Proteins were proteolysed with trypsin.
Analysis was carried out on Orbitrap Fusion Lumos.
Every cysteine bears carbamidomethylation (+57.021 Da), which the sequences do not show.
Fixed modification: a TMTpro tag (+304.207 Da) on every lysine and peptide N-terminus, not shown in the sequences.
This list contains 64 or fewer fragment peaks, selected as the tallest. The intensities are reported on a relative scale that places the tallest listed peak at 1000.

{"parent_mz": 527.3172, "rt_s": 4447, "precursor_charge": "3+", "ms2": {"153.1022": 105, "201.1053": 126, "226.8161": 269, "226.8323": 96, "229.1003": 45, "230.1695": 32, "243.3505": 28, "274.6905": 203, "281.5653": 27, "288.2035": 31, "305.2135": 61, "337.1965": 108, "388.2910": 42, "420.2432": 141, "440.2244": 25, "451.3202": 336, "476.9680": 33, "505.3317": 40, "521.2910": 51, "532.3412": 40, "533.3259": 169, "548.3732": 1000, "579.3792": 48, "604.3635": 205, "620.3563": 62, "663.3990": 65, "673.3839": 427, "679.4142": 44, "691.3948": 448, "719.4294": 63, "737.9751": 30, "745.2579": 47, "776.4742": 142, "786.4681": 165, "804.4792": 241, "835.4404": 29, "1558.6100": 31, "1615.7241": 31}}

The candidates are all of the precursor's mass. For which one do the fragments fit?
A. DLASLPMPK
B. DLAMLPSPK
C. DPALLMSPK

Select A (DLASLPMPK). Counting the matched b and y ions gives 10 for A, 6 for B and 4 for C.

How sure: high
Interpreted peaks: 201.11: PM-CO internal, 229.10: PM internal, 274.69: y2++, 305.21: intact tag, 420.24: b1, 451.32: y1, 505.33: a2, 533.33: b2, 548.37: y2, 604.36: b3, 663.40: a4, 673.38: b4-H2O, 679.41: y3, 691.39: b4, 776.47: y4, 786.47: b5-H2O, 804.48: b5